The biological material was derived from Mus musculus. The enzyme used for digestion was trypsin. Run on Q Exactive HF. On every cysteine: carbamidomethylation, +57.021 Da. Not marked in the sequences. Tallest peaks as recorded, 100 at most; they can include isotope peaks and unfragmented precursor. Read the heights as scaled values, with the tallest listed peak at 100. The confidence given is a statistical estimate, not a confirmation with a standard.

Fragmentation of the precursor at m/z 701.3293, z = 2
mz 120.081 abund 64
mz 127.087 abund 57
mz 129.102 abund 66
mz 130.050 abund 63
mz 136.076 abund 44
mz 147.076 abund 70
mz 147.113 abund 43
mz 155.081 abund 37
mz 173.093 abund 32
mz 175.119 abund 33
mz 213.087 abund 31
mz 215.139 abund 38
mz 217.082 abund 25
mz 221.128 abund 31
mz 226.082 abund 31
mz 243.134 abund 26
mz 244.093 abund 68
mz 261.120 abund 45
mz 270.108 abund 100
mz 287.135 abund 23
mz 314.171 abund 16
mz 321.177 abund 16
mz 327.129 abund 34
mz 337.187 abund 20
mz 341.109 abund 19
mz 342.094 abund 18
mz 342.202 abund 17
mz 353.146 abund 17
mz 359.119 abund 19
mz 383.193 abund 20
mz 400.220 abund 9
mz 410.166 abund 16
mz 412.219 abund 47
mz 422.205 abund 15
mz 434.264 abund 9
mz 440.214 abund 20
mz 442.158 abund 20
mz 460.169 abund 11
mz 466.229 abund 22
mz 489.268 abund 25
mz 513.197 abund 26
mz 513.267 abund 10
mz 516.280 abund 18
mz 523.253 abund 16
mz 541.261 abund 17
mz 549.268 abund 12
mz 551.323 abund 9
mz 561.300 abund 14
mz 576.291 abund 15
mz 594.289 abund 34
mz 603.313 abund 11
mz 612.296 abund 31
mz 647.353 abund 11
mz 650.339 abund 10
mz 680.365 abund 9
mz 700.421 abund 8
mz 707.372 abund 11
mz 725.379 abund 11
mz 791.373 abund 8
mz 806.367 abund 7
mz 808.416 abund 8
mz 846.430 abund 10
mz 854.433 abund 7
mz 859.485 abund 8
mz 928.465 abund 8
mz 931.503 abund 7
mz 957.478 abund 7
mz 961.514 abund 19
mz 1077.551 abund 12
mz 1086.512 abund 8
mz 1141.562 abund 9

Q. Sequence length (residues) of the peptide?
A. 14 residues long.

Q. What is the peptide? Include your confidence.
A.
1. GPDGLTALEATDNQ [0.99]

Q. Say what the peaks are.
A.
127.087 → a_2+
130.050 → y_1-NH3+
147.076 → y_1+
155.081 → b_2+
244.093 → y_2-NH3+
261.120 → y_2+
270.108 → b_3+
314.171 → int(ALE)
327.129 → b_4+
359.119 → y_3-NH3+
383.193 → int(PDGL)
412.219 → a_5+
422.205 → b_5-H2O+
440.214 → b_5+
460.169 → y_4-NH3+
513.267 → a_6+
523.253 → b_6-H2O+
541.261 → b_6+
594.289 → b_7-H2O+
612.296 → b_7+
707.372 → b_8-H2O+
725.379 → b_8+
854.433 → b_9+